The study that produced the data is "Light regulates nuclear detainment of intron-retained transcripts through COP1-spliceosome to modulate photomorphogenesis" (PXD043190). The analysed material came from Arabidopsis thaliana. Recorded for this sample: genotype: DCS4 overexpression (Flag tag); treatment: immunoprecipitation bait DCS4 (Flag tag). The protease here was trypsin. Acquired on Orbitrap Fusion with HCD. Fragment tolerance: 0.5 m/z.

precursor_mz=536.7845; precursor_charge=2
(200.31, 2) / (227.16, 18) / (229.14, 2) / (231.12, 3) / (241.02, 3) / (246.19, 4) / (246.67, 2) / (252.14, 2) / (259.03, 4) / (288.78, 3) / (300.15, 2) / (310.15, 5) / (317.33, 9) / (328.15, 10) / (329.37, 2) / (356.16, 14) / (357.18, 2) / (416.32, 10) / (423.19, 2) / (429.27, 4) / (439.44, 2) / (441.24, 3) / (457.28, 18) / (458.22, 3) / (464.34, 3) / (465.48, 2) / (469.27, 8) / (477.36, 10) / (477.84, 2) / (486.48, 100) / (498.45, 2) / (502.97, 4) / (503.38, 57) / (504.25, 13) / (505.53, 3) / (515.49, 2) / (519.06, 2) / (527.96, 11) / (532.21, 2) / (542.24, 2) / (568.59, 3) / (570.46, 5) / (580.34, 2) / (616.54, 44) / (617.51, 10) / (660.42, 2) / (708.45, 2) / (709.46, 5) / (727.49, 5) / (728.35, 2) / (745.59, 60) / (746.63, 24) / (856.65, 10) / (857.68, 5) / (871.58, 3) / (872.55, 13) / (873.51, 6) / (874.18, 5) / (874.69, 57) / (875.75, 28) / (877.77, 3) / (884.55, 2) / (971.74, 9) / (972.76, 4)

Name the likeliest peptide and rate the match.
TPEEISVAAR
Reliability: 0.99

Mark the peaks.
246.19 -> y2, 310.15 -> b3-18, 317.33 -> y3, 328.15 -> b3, 416.32 -> y4, 429.27 -> a4, 457.28 -> b4, 458.22 -> b4 iso1, 477.36 -> y9-18^2+, 486.48 -> y9^2+, 503.38 -> y5, 504.25 -> y5 iso1, 527.96 -> parent-18^2+, 570.46 -> b5, 616.54 -> y6, 617.51 -> y6 iso1, 727.49 -> y7-18, 728.35 -> y7-18 iso1, 745.59 -> y7, 746.63 -> y7 iso1, 856.65 -> y8-18, 874.69 -> y8, 875.75 -> y8 iso1, 971.74 -> y9, 972.76 -> y9 iso1

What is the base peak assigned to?
That's y9^2+ at m/z 486.48, in other words the last 9 residues (PEEISVAAR), charge 2+.

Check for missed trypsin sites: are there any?
Missed cleavages: none.

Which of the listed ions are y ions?
y2, y3, y4, y5, y6, y7, y8 and y9.